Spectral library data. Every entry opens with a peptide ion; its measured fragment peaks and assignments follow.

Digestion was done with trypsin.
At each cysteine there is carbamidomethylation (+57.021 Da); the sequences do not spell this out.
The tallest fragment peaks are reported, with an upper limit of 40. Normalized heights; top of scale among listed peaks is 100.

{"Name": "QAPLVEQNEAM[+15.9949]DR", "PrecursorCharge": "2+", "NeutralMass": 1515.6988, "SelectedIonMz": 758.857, "ions": {"154.097": 30,"155.081": 33,"172.108": [45, "a2"],"175.119": [29, "y1"],"182.092": [44, "b2-18"],"183.149": [66, "internal PL-28"],"200.103": [29, "b2"],"211.144": [79, "internal PL"],"215.111": 34,"218.149": 26,"280.129": [52, "b3-17"],"310.212": [34, "internal PLV"],"331.233": 41,"365.217": 31,"393.212": [41, "b4-17"],"400.218": 18,"428.213": 58,"439.254": [30, "internal PLVE"],"460.275": 19,"499.250": 34,"508.219": [20, "y4"],"513.302": 39,"541.297": 32,"567.312": [19, "internal PLVEQ"],"584.339": 22,"588.335": 33,"612.334": 19,"627.308": [29, "y11-64^2"],"659.307": [89, "y11^2"],"717.849": 33,"749.848": [40, "prec-18^2"],"751.304": [28, "y6"],"815.358": [20, "y7-64"],"879.359": [44, "y7"],"944.404": [61, "y8-64"],"1008.403": [100, "y8"],"1043.473": [36, "y9-64"],"1107.469": [66, "y9"],"1253.610": [63, "y11-64"],"1317.607": [67, "y11"]}}
Confidence: very strong, 99%

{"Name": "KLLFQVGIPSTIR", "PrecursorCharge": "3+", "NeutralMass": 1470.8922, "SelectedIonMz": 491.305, "ions": {"102.055": 3,"110.071": 4,"119.512": 3,"120.081": [27, "immonium F"],"129.102": 15,"130.086": 8,"136.075": 8,"143.118": 8,"146.096": 10,"147.112": 5,"159.091": 2,"166.601": 2,"175.119": [14, "y1"],"185.092": [3, "internal PS"],"199.180": 2,"200.139": 3,"215.139": [3, "internal TI"],"229.153": 3,"259.180": 9,"276.134": [3, "internal FQ"],"287.171": [34, "y5^2"],"303.351": 5,"315.701": [3, "b5^2"],"355.270": [3, "b3"],"428.258": 3,"435.202": 4,"476.281": [28, "y4"],"502.337": [4, "b4"],"519.365": 3,"555.323": [4, "y5-18"],"556.305": [3, "y5-17"],"573.333": [100, "y5"],"630.397": [13, "b5"],"640.324": 3,"687.421": 3,"696.316": 13,"722.393": 3,"743.440": [7, "y7"],"768.476": [3, "b7-18"],"786.485": [23, "b7"]}}
Confidence: very strong, 99%

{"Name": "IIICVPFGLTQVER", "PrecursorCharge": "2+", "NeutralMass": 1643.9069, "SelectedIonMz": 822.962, "ions": {"120.081": [3, "immonium F"],"131.118": 2,"133.043": [2, "immonium C(cam)"],"136.075": 2,"171.112": [3, "internal GL"],"175.119": [3, "y1"],"199.180": [17, "a2"],"217.133": 2,"227.175": [26, "b2"],"232.111": [4, "internal CV-28"],"246.127": [2, "internal IC-28"],"260.106": [3, "internal CV"],"274.121": [13, "internal IC"],"282.181": 8,"296.196": 3,"303.326": 2,"340.259": [6, "b3"],"357.284": 1,"373.189": [13, "internal ICV"],"387.205": [6, "internal IIC"],"395.264": 7,"409.280": 8,"458.278": 2,"472.294": [2, "a4"],"486.273": [10, "internal IICV"],"500.289": [5, "b4"],"508.348": 2,"523.784": [6, "y9^2"],"571.362": [2, "a5"],"599.357": [2, "b5"],"602.331": 2,"632.334": [3, "y5"],"802.439": [5, "y7"],"949.511": [4, "y8"],"1028.550": [2, "y9-18"],"1029.535": [3, "y9-17"],"1046.560": [100, "y9"],"1145.629": [12, "y10"],"1305.660": [14, "y11"],"1418.743": [8, "y12"]}}
Confidence: very strong, 99%

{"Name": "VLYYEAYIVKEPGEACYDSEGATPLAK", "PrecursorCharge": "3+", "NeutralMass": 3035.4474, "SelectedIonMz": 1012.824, "ions": {"129.102": [23, "y1-18"],"136.076": [82, "immonium Y"],"147.113": [17, "y1"],"185.165": [63, "a2"],"213.160": [77, "b2"],"218.150": [25, "y2"],"228.170": [14, "internal VK"],"235.144": 21,"263.139": 30,"277.155": [15, "internal LY"],"299.139": [27, "internal YY-28"],"327.134": [15, "internal YY"],"331.201": 19,"348.191": [18, "internal AYI"],"364.150": [28, "internal YEA"],"376.223": [41, "b3"],"428.286": [100, "y4"],"456.175": [15, "internal YYE"],"527.213": [17, "internal YYEA"],"529.335": [33, "y5"],"633.360": 15,"657.393": [39, "y7"],"704.396": 15,"739.368": [22, "b6"],"786.437": [18, "y8"],"833.372": [39, "y16^2"],"873.468": [36, "y9"],"902.428": [26, "b7"],"961.943": [21, "y18^2"],"988.496": [46, "y10"],"1015.505": [14, "b8"],"1033.494": 35,"1150.050": 19,"1151.558": [37, "y11"],"1203.596": 15,"1290.634": 16,"1311.588": [17, "y12"],"1332.128": 15,"1382.622": [18, "y13"],"1665.743": [48, "y16"]}}
Confidence: very strong, 99%

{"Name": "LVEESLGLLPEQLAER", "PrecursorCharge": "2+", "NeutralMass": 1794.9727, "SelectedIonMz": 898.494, "ions": {"120.081": 5,"129.102": 6,"136.076": 9,"147.112": 5,"159.091": 3,"175.119": [9, "y1"],"185.165": [16, "a2"],"187.144": 4,"201.123": [5, "internal SL"],"213.159": [15, "b2"],"215.139": 4,"229.118": [6, "internal VE"],"259.092": [7, "internal EE"],"296.196": 4,"328.114": [5, "internal EES-18"],"342.202": [5, "b3"],"346.123": [5, "internal EES"],"358.159": [4, "internal VEE"],"375.198": [4, "y3"],"386.156": 4,"395.265": 4,"441.196": 4,"466.301": 4,"471.243": [4, "b4"],"482.261": 4,"498.218": 3,"540.265": [4, "b5-18"],"558.277": [4, "b5"],"616.340": [7, "y5"],"710.370": [3, "b7-18"],"728.381": [6, "b7"],"841.462": [4, "b8"],"842.435": [100, "y7"],"955.519": [44, "y8"],"1068.605": [15, "y9"],"1125.625": [67, "y10"],"1238.708": [16, "y11"],"1325.740": [14, "y12"],"1454.778": [7, "y13"],"1583.820": [4, "y14"]}}
Confidence: very strong, 99%